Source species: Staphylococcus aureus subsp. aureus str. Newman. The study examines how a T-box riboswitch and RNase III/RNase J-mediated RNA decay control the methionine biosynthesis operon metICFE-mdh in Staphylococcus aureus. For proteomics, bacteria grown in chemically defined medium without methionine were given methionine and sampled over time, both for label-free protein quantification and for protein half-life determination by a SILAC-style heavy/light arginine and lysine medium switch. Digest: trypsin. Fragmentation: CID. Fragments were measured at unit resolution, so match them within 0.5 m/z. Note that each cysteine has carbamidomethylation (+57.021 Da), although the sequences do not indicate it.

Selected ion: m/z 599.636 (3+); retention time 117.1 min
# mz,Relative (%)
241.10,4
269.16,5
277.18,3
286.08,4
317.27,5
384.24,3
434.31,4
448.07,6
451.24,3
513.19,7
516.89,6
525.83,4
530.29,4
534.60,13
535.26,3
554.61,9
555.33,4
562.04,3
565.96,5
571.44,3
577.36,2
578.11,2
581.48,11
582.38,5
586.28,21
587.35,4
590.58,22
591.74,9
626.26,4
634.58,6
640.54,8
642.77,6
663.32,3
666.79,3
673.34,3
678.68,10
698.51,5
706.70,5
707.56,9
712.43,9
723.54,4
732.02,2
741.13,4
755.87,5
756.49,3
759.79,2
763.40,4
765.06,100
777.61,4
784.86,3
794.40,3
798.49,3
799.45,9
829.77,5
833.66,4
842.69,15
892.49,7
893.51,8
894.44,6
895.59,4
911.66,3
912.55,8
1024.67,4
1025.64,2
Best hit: (+26.02)-IEDELFETAKYDGIK, probability 0.80
Neutral mass: 1795.886 Da
Marked peaks:
765.06: y13++
586.28: y10++
707.56: y12++
513.19: b4
317.27: y3
269.16: b2
626.26: b5
723.54: y6
1024.67: y9
794.40: y7
384.24: b3
1025.64: y9 isotope